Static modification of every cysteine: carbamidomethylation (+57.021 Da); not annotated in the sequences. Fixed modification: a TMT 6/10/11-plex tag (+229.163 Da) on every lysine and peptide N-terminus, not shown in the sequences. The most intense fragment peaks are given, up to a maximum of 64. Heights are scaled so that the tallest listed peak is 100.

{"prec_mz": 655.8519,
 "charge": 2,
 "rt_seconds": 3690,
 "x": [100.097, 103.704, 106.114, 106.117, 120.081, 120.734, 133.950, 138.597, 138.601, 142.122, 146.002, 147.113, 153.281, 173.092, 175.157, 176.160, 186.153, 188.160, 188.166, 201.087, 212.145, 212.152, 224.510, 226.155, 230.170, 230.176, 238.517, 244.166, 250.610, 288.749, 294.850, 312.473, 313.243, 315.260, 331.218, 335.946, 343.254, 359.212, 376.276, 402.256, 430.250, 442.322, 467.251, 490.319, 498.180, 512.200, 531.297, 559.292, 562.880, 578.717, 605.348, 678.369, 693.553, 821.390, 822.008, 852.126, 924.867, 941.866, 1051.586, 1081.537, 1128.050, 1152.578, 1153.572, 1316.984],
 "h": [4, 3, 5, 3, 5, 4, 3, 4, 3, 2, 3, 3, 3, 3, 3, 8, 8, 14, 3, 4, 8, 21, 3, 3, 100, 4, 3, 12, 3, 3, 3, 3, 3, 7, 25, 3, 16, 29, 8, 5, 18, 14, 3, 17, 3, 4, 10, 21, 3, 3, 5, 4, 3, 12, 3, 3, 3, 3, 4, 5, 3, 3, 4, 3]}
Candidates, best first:
1. EAEFDNK: confident
Mods: only the fixed ones
Formula: C52[13C]8H93N11[15N]2O19
Theoretical neutral mass: 1309.6920 Da
Mass error: -2.1 ppm
Measured neutral mass: 1309.689 Da
Residues the ladder does not order: none
Peak identities: {"imm(F)": 120.08, "cleaved tag": 230.17, "a1": 331.22, "b1": 359.21, "y1": 376.28, "a2": 402.26, "b2": 430.25, "y2": 490.32, "a3": 531.30, "b3": 559.29, "y3": 605.35, "b5": 821.39}

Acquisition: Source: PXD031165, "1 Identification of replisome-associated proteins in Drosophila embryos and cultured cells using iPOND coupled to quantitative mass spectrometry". Material from Drosophila melanogaster was analysed. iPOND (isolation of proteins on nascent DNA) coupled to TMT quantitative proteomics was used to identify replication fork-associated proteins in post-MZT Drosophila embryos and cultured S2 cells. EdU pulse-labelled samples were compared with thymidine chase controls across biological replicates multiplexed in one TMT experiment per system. Cleaved with trypsin. Precursors were fragmented using HCD.